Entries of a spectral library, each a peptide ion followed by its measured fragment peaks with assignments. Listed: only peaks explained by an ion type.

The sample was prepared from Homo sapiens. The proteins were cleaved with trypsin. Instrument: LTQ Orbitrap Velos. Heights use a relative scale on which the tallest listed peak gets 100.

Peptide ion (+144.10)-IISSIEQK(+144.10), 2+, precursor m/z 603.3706
145.108 / 100 tag ion
230.198 / 20 a1
258.193 / 40 b1
291.215 / 94 y1
371.279 / 6 b2
401.265 / 15 y2-H2O
402.247 / 33 y2-NH3
419.274 / 23 y2
440.297 / 6 b3-H2O
527.332 / 9 b4-H2O
530.307 / 18 y3-H2O
548.317 / 19 y3
661.403 / 6 y4
748.429 / 8 y5
835.461 / 18 y6
948.561 / 6 y7
Probability correct: 99%